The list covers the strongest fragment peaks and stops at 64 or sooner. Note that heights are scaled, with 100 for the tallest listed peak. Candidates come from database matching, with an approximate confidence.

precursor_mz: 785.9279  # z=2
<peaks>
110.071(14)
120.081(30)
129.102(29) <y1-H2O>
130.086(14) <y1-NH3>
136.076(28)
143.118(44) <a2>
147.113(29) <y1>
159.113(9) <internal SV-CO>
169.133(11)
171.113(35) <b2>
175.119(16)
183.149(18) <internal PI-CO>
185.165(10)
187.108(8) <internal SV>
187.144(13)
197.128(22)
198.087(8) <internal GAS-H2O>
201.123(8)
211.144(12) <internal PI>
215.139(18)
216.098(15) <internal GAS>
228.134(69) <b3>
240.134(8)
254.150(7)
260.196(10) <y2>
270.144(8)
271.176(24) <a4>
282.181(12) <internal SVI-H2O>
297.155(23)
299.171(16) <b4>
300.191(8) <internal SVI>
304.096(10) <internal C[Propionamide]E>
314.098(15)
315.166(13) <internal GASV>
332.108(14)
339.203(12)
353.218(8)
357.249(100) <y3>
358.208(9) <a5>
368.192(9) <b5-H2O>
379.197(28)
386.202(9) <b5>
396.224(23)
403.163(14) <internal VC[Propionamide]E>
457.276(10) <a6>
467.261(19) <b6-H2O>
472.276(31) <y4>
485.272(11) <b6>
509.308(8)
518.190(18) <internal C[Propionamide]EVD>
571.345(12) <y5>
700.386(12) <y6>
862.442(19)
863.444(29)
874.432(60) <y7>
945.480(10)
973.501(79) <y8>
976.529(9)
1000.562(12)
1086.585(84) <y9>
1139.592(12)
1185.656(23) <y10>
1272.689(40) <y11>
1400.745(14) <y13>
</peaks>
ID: GLGASVIVC[Propionamide]EVDPIK [strong, 90%]
Modifications: propionamide on C9
Chemical formula: C69H119N17O22S
Calculated monoisotopic mass: 1569.8436 Da
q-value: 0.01
From protein: Adenosylhomocysteinase (ahcY, A3DEQ3)
Residues: 227-241
Organism: Acetivibrio thermocellus

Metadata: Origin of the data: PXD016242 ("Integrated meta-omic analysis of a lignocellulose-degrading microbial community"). Recorded for this sample: organism: SEM1b microbial consortium (Ruminiclostridium thermocellum, Coprothermobacter proteolyticus, Methanothermobacter thermautotrophicus and others); material: cells from culture; medium: spruce cellulose medium; time: 13 h. Protein digestion was performed with trypsin. Instrument: Q Exactive; fragmentation: HCD.